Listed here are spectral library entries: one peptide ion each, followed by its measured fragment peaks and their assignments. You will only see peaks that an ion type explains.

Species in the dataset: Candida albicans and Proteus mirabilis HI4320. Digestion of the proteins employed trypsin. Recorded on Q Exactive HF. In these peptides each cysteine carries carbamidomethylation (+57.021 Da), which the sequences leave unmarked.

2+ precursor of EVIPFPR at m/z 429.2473
629.373	12.0 [y5]
516.293	100.0 [y4]
499.263	6.6 [y4-NH3]
419.240	12.3 [y3]
402.215	6.0 [y3-NH3]
272.171	41.3 [y2]
255.145	45.9 [y2-NH3]
245.128	15.1 [internal PF]
229.118	21.1 [b2]
217.133	28.0 [internal PF-CO]
211.107	10.3 [b2-H2O]
201.123	76.0 [a2]
175.118	14.1 [y1]
158.092	7.4 [y1-NH3]
120.081	12.5 [F immonium]
Est. probability: 0.99

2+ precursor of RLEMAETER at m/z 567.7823
978.457	28.7 [y8]
960.447	13.4 [b8]
932.455	19.3 [a8]
865.374	23.2 [y7]
831.405	9.9 [b7]
813.398	8.6 [b7-H2O]
803.408	9.1 [a7]
736.330	20.6 [y6]
730.356	36.5 [b6]
713.329	10.7 [b6-NH3]
702.360	19.1 [a6]
605.291	10.2 [y5]
601.313	20.5 [b5]
584.286	9.7 [b5-NH3]
573.321	8.5 [a5]
559.270	33.5 [prec-NH3^2]
530.277	9.9 [b4]
513.249	8.0 [b4-NH3]
405.210	24.6 [y3]
399.236	15.8 [b3]
382.209	8.7 [b3-NH3]
371.239	7.8 [a3]
231.097	7.6 [internal ET]
175.119	100.0 [y1]
158.093	23.6 [y1-NH3]
157.109	15.0 [y1-H2O]
Est. probability: 0.99

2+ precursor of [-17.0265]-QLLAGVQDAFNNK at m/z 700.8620
593.305	23.5 [y5]
466.265	34.8 [b5]
409.242	41.5 [b4]
375.199	32.4 [y3]
338.208	100.0 [b3]
310.214	22.9 [a3]
261.156	35.6 [y2]
129.103	54.0 [y1-H2O]
120.081	46.8 [F immonium]
Est. probability: 0.99

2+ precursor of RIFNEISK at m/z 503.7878
773.427	11.3 [b6]
745.429	14.3 [a6]
660.345	100.0 [b5]
643.318	12.1 [b5-NH3]
632.350	49.6 [a5]
531.302	47.4 [b4]
417.258	14.5 [b3]
234.145	44.3 [y2]
216.133	23.0 [y2-H2O]
147.113	44.5 [y1]
130.086	39.6 [y1-NH3]
129.102	73.3 [y1-H2O]
120.081	9.8 [F immonium]
Est. probability: 0.99

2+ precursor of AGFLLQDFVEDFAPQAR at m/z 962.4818
1423.655	12.2 [y12 M+1]
1422.646	11.7 [y12]
1294.594	16.9 [y11]
1179.562	15.3 [y10]
933.429	15.8 [y8]
804.402	7.5 [y7]
689.366	32.4 [y6]
542.304	15.2 [y5]
471.270	36.2 [y4]
454.241	19.5 [y4-NH3]
389.218	14.4 [b4]
361.223	23.9 [a4]
276.134	58.5 [b3]
261.158	7.6 [internal FL]
233.164	8.0 [internal FL-CO]
226.118	10.0 [internal PQ]
175.119	23.1 [y1]
120.081	100.0 [F immonium]
Est. probability: 0.99